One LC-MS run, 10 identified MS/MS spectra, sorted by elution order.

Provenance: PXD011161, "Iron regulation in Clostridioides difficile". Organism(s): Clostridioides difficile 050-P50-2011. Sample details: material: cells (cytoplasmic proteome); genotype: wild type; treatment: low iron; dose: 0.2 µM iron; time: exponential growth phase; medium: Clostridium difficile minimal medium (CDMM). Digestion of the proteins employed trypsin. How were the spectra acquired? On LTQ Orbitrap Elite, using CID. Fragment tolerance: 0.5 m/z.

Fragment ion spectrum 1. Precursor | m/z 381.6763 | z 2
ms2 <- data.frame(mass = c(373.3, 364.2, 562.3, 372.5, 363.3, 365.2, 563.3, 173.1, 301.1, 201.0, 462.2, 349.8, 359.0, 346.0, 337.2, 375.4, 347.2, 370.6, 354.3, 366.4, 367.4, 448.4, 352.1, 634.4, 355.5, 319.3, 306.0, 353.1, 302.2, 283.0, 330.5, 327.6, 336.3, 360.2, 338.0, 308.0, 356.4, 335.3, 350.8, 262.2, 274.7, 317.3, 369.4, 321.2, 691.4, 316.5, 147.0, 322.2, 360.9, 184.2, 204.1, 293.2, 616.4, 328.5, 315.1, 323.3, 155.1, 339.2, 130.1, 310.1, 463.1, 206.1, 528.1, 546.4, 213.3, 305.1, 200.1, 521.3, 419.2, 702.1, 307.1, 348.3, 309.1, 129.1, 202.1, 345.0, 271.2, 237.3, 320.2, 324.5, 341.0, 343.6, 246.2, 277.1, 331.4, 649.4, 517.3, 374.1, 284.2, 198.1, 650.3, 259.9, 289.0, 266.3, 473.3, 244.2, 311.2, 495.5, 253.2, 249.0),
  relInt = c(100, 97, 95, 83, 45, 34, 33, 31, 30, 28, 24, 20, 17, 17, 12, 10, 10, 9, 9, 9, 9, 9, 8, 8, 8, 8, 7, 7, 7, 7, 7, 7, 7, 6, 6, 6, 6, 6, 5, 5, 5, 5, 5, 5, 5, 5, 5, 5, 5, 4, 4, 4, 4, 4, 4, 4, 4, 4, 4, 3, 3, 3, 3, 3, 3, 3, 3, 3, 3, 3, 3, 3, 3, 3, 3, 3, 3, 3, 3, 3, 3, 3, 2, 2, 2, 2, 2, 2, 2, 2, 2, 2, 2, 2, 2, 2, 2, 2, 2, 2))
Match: AENM(ox)PGK (prob. 99%)
Annotated peaks: 129.1 y1-H2O; 130.1 y1-NH3; 147.0 y1; 173.1 a2; 201.0 b2; 204.1 y2; 301.1 y3; 315.1 b3; 337.2 y6-H2O^2; 372.5 prec-H2O^2; 448.4 y4; 462.2 b4; 463.1 b4 13C; 562.3 y5; 563.3 y5 13C; 691.4 y6

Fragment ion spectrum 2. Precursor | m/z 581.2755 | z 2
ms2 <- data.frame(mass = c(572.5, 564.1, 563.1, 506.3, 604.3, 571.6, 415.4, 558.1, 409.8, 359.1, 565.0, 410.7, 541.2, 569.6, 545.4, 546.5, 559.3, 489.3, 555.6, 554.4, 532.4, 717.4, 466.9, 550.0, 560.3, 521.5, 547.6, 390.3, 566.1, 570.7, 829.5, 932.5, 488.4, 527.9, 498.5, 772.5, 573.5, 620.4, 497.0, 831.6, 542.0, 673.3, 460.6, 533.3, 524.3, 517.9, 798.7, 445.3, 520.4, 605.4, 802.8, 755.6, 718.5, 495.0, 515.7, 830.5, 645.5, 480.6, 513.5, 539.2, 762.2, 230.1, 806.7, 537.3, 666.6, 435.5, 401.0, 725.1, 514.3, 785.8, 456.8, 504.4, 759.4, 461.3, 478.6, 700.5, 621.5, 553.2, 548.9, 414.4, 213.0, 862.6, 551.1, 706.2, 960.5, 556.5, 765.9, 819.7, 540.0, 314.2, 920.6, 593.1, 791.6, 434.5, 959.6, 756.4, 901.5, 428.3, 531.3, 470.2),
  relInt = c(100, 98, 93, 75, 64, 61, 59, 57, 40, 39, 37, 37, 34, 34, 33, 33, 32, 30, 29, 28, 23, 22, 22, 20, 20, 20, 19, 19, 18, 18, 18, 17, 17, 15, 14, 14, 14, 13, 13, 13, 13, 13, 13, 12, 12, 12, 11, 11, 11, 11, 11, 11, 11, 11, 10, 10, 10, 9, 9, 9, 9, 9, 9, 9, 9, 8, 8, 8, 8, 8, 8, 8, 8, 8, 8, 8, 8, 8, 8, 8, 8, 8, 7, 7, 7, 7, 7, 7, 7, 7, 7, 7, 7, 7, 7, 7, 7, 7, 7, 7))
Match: SNENIDVNTR (prob. 95%)
Annotated peaks: 314.2 b3-NH3; 359.1 y6^2; 390.3 y3; 428.3 b4-NH3; 445.3 b4; 489.3 y4; 558.1 b5; 572.5 prec-H2O^2; 604.3 y5; 605.4 y5 13C; 673.3 b6; 700.5 y6-NH3; 717.4 y6; 718.5 y6 13C; 772.5 b7; 831.6 y7; 960.5 y8

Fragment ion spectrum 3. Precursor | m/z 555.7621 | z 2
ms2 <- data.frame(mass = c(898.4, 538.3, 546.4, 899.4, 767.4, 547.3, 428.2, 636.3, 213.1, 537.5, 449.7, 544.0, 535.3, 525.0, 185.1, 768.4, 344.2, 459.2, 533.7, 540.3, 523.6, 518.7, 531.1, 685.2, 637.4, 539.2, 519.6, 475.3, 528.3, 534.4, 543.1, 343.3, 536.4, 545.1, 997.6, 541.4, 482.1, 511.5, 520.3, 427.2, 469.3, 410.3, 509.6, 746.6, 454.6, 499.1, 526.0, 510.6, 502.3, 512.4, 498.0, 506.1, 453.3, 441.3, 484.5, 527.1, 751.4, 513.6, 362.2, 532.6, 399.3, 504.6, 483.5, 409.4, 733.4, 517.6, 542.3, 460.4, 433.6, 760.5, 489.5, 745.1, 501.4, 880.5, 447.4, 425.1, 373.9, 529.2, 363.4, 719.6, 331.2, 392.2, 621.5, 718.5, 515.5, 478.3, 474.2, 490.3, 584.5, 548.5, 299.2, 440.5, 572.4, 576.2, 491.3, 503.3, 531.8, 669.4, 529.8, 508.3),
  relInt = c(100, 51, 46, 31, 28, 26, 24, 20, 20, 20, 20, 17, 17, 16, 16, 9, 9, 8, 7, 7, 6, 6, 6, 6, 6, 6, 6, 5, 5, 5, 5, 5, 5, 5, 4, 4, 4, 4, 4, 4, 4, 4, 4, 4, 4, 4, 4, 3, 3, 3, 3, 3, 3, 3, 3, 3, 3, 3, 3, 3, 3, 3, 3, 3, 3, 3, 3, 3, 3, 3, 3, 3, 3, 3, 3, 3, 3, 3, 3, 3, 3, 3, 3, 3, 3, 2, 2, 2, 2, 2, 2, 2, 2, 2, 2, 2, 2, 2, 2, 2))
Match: IVMMTGDSEK (prob. 99%)
Annotated peaks: 185.1 a2; 213.1 b2; 344.2 b3; 449.7 y8^2; 475.3 b4; 535.3 y5; 536.4 y5 13C; 546.4 prec-H2O^2; 576.2 b5; 636.3 y6; 637.4 y6 13C; 767.4 y7; 768.4 y7 13C; 898.4 y8; 899.4 y8 13C

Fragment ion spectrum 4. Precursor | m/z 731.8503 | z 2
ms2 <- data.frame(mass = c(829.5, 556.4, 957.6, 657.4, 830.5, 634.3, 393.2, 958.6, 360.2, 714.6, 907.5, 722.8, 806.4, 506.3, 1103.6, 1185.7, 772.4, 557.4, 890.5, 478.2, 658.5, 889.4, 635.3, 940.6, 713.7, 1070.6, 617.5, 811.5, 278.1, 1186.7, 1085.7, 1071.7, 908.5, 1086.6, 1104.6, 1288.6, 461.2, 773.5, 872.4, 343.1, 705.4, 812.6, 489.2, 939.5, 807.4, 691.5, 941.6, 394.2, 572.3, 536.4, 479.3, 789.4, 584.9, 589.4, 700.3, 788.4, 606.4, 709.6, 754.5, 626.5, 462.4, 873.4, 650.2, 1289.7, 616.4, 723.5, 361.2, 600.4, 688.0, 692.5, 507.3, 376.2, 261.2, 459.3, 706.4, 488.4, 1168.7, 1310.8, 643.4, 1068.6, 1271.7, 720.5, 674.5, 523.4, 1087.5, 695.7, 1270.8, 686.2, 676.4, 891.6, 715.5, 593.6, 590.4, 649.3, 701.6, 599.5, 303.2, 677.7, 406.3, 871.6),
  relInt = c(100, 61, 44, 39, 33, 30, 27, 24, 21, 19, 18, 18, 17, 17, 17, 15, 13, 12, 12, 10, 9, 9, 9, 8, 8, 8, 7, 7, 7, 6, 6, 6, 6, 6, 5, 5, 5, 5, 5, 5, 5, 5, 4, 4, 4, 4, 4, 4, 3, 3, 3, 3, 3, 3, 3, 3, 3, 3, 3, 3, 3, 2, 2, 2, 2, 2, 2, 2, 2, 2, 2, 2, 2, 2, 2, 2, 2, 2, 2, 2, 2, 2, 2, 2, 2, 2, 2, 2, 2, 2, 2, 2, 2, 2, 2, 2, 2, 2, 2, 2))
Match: YNDLQGDTPVGQR (prob. 99%)
Annotated peaks: 261.2 b2-NH3; 278.1 b2; 303.2 y2; 360.2 y3; 361.2 y3 13C; 376.2 b3-NH3; 393.2 b3; 394.2 b3 13C; 459.3 y4; 478.2 a4; 488.4 b4-H2O; 489.2 b4-NH3; 506.3 b4; 507.3 b4 13C; 556.4 y5; 557.4 y5 13C; 606.4 a5; 616.4 b5-H2O; 617.5 b5-NH3; 634.3 b5; 635.3 b5 13C; 657.4 y6; 658.5 y6 13C; 691.5 b6; 722.8 prec-H2O^2; 754.5 y7-H2O; 772.4 y7; 773.5 y7 13C; 788.4 b7-H2O; 789.4 b7-NH3; 806.4 b7; 807.4 b7 13C; 811.5 y8-H2O; 812.6 y8-H2O 13C; 829.5 y8; 830.5 y8 13C; 889.4 b8-H2O; 890.5 b8-NH3; 891.6 b8-NH3 13C; 907.5 b8; 908.5 b8 13C; 939.5 y9-H2O; 940.6 y9-NH3; 941.6 y9-NH3 13C; 957.6 y9; 958.6 y9 13C; 1070.6 y10; 1071.7 y10 13C; 1103.6 b10; 1104.6 b10 13C; 1185.7 y11; 1186.7 y11 13C; 1288.6 b12; 1289.7 b12 13C

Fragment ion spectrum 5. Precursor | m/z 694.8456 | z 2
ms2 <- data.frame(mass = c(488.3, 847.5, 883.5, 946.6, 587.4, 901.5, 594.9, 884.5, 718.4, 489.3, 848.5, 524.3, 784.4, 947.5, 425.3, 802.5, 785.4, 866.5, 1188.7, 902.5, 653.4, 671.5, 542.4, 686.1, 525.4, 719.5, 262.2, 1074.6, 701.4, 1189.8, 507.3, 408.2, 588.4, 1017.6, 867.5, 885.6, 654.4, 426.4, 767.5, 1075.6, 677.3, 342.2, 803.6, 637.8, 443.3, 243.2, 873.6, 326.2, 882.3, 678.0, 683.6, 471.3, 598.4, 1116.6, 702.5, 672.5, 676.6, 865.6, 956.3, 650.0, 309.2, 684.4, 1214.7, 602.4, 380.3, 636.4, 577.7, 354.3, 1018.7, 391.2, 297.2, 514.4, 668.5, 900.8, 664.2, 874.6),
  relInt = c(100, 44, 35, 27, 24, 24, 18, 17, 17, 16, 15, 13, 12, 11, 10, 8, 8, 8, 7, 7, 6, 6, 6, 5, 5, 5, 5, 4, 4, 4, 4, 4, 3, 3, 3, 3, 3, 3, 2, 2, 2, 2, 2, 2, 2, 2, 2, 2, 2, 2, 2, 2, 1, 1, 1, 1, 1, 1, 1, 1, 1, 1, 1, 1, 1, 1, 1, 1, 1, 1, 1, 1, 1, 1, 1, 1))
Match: TVNGAVEMVPESR (prob. 99%)
Annotated peaks: 262.2 y2; 391.2 y3; 425.3 b5-H2O; 443.3 b5; 488.3 y4; 489.3 y4 13C; 524.3 b6-H2O; 542.4 b6; 587.4 y5; 588.4 y5 13C; 594.9 y11^2; 653.4 b7-H2O; 671.5 b7; 672.5 b7 13C; 701.4 y6-NH3; 702.5 y6-NH3 13C; 718.4 y6; 719.5 y6 13C; 784.4 b8-H2O; 802.5 b8; 803.6 b8 13C; 847.5 y7; 848.5 y7 13C; 883.5 b9-H2O; 901.5 b9; 902.5 b9 13C; 946.6 y8; 947.5 y8 13C; 1017.6 y9; 1018.7 y9 13C; 1074.6 y10; 1075.6 y10 13C; 1188.7 y11; 1189.8 y11 13C

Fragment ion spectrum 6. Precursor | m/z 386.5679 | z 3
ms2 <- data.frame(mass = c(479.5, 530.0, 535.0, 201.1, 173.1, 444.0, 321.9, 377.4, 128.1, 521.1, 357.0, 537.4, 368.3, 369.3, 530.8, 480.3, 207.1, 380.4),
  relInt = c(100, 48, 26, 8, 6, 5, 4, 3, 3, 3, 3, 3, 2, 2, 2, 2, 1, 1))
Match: VTADEIIIKR (prob. 90%)
Annotated peaks: 173.1 a2; 201.1 b2; 321.9 y5^2; 377.4 y6-H2O^2; 444.0 y7^2; 479.5 y8^2; 530.0 y9^2

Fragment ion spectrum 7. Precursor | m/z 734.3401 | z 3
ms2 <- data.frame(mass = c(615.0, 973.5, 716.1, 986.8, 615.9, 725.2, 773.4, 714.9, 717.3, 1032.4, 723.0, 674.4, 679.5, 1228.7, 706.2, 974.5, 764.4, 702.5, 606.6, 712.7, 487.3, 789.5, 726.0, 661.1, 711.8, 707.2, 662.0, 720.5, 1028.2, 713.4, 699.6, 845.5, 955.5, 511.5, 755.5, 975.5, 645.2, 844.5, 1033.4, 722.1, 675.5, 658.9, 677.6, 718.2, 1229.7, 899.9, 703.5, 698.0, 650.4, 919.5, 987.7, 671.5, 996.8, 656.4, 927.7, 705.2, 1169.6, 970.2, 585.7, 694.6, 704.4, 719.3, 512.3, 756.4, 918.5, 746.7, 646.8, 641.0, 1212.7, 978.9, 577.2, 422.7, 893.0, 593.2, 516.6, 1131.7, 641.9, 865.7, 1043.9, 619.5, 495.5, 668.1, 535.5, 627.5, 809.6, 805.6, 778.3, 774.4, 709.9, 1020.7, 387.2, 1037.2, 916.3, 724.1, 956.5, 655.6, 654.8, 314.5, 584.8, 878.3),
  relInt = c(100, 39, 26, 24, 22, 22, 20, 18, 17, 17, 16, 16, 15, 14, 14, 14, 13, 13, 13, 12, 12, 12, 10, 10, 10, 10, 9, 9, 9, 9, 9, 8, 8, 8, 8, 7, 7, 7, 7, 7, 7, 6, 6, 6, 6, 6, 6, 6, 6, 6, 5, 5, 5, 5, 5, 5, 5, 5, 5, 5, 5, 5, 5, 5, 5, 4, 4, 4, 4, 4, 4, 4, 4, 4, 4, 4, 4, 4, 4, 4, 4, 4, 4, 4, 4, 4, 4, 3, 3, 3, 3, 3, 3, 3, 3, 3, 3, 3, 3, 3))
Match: TQPM(ox)SIVAEPVNEDYSNYK (prob. 99%)
Annotated peaks: 487.3 b9^2; 615.0 y10^2; 674.4 y5 or b6; 679.5 y11^2; 714.9 y12^2; 764.4 y13^2 or b14^2; 773.4 b7; 774.4 b7 13C; 789.5 y6; 844.5 b8; 918.5 y7; 973.5 b9; 974.5 b9 13C; 986.8 y17^2; 1028.2 b18^2; 1032.4 y8; 1033.4 y8 13C; 1131.7 y9; 1169.6 b11; 1228.7 y10; 1229.7 y10 13C

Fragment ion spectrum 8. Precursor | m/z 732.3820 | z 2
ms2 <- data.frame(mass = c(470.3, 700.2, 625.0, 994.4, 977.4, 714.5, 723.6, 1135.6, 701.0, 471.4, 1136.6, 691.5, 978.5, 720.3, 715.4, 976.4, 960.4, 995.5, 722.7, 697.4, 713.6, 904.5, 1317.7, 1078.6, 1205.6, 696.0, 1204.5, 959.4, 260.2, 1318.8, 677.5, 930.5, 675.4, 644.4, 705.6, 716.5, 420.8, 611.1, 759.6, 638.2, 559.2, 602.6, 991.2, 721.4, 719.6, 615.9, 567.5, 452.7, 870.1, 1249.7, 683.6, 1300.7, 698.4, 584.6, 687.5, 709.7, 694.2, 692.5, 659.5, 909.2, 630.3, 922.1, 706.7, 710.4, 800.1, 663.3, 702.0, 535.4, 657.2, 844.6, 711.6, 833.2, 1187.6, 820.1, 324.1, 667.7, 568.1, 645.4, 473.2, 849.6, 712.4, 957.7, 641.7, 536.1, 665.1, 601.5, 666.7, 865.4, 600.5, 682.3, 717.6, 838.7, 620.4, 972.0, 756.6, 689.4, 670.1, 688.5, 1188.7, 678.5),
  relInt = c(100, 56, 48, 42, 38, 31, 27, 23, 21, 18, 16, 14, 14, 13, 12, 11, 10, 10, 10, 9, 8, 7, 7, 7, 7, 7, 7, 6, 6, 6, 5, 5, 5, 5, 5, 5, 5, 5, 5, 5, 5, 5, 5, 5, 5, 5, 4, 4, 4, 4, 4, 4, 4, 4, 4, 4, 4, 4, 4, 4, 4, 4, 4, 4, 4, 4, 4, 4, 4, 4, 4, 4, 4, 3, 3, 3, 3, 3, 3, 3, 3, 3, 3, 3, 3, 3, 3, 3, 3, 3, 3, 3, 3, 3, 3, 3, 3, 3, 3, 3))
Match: TNLGSM(ox)M(ox)NIPILK (prob. 99%)
Annotated peaks: 260.2 y2; 470.3 y4; 471.4 y4 13C; 473.2 b5; 620.4 b6; 625.0 y11^2; 697.4 y6; 698.4 y6 13C; 723.6 prec-H2O^2; 976.4 b9-H2O; 977.4 b9-NH3; 978.5 b9-NH3 13C; 994.4 b9; 995.5 b9 13C; 1078.6 y9; 1135.6 y10; 1136.6 y10 13C; 1187.6 b11-NH3; 1188.7 b11-NH3 13C; 1204.5 b11; 1300.7 b12-NH3; 1317.7 b12; 1318.8 b12 13C

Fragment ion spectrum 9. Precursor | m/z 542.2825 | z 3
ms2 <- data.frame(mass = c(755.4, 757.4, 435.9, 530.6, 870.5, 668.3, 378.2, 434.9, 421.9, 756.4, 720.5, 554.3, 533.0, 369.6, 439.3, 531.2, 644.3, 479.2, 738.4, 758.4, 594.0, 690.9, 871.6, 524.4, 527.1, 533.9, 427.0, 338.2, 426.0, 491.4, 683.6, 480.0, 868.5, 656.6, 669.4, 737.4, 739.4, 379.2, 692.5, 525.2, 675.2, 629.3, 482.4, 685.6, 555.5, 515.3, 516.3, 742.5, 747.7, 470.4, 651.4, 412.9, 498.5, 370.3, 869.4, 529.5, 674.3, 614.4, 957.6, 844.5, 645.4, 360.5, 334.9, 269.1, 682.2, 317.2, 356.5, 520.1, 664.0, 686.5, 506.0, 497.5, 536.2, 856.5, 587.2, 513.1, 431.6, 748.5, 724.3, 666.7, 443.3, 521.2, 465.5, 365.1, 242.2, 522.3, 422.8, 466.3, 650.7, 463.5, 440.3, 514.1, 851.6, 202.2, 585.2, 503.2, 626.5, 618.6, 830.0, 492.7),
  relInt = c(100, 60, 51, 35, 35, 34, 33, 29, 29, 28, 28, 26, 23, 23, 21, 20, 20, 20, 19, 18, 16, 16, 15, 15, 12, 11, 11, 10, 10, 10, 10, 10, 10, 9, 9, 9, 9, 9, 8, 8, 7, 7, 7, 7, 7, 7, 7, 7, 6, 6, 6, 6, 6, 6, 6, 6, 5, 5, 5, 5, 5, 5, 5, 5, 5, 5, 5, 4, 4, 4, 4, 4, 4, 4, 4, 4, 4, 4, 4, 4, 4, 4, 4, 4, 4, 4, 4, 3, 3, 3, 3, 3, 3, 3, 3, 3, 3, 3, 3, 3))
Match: IKSWELISNDTYR (prob. 99%)
Annotated peaks: 242.2 b2; 338.2 y2; 378.2 y6^2; 427.0 b7-H2O^2; 434.9 y7^2; 435.9 b7^2; 439.3 y3; 440.3 y3 13C; 479.2 b8^2; 491.4 y8^2; 515.3 b4; 554.3 y4; 555.5 y4 13C; 594.0 b10^2; 644.3 b5 or b11^2; 668.3 y5; 669.4 y5 13C; 692.5 y11^2; 737.4 y6-H2O; 738.4 y6-NH3; 739.4 y6-NH3 13C; 755.4 y6; 757.4 b6; 758.4 b6 13C; 868.5 y7; 869.4 y7 13C; 870.5 b7; 871.6 b7 13C; 957.6 b8

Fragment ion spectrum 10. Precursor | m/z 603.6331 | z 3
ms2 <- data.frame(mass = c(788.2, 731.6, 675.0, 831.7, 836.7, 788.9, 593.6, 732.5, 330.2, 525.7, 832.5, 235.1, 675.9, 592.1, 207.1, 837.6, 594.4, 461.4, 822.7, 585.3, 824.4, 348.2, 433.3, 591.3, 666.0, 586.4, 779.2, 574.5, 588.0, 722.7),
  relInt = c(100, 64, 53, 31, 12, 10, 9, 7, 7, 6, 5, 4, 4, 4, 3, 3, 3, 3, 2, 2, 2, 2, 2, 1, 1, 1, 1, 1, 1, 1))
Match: FSILYNSFGFENKDK (prob. 90%)
Annotated peaks: 207.1 a2; 235.1 b2; 330.2 b3-H2O; 348.2 b3; 461.4 b4; 525.7 y13^3; 593.6 y10^2; 675.0 y11^2; 731.6 y12^2; 788.2 y13^2; 831.7 y14^2